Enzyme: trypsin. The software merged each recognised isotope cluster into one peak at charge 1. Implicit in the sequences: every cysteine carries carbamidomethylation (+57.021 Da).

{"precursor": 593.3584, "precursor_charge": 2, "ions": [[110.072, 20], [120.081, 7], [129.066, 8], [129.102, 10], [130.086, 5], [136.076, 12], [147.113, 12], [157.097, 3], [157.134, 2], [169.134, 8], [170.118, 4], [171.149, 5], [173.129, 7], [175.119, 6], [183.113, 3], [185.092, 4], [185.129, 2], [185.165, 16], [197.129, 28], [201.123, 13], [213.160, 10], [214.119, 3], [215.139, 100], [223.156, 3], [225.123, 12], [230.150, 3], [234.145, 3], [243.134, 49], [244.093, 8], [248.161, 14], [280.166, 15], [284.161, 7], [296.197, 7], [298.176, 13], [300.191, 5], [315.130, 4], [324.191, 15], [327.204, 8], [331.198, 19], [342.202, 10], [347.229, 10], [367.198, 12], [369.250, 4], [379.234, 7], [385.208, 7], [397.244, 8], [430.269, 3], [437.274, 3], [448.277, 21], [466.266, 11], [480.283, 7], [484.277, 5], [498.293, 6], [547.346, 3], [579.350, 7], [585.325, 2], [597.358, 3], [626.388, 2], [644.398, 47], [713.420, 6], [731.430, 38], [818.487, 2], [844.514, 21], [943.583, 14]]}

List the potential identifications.
EIVLSPVTVTK - 99%

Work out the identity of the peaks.
147.11,y_1
248.16,y_2
347.23,y_3
448.28,y_4
547.35,y_5
644.40,y_6
731.43,y_7
844.51,y_8
943.58,y_9
243.13,b_2
342.20,b_3
129.10,y_1-H2O
130.09,y_1-NH3
230.15,y_2-H2O
430.27,y_4-H2O
626.39,y_6-H2O
713.42,y_7-H2O
225.12,b_2-H2O
324.19,b_3-H2O
437.27,b_4-H2O
215.14,a_2
157.10,int. SP-CO
169.13,int. PV-CO
173.13,int. LS-CO
183.11,int. LS-H2O
185.09,int. SP
185.17,int. IV-CO
197.13,int. PV
201.12,int. LS
213.16,int. IV
280.17,int. LSP-H2O
284.16,int. SPV
298.18,int. LSP
300.19,int. VLS
385.21,int. SPVT
397.24,int. VLSP
498.29,int. PVTVT